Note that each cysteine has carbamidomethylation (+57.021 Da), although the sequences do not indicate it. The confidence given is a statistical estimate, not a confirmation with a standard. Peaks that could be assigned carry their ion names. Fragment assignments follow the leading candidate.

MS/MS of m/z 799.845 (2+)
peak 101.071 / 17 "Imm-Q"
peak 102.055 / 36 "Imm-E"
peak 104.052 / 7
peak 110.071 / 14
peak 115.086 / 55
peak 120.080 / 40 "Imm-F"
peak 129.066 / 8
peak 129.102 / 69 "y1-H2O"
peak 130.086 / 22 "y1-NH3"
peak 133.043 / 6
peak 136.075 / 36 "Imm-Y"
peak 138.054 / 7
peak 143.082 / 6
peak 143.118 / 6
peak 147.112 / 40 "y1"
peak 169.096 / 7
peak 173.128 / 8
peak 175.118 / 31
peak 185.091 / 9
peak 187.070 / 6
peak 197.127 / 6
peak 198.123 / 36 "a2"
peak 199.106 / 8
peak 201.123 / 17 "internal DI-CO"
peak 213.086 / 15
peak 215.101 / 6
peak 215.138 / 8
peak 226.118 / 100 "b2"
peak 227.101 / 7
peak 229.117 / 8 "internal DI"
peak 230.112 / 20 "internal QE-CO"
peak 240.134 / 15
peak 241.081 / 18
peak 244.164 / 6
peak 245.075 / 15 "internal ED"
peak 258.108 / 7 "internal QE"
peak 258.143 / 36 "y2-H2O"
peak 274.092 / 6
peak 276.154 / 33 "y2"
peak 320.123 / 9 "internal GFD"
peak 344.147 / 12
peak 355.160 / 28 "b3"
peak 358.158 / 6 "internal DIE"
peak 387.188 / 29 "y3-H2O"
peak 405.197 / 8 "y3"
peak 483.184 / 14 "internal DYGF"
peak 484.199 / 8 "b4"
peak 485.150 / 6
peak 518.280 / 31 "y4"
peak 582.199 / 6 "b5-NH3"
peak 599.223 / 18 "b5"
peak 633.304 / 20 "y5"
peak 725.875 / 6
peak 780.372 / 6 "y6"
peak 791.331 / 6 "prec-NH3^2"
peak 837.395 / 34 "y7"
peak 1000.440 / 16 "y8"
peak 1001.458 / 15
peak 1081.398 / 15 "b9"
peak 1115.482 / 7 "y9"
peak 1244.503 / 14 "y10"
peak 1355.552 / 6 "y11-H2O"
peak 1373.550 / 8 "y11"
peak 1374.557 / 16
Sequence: PQEEDYGFDIEEK, 99%
PTMs: none; Share of listed intensity explained: 72%; Bonds covered: 11 of 12; Protein match: Phosphatidylinositol 3,4,5-trisphosphate-dependent Rac exchanger 1 protein (PREX1, Q8TCU6); Protein positions: 630-642; Organism: Homo sapiens; Measured neutral mass: 1597.675 Da; Order not fixed by the main ion series: P1-Q2

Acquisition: The sample was sourced from Homo sapiens. Sample conditions: run type: fraction series; material: post-mortem brain tissue; clinical group: dementia; fraction: ERLIC fraction 17. Fragmented by HCD.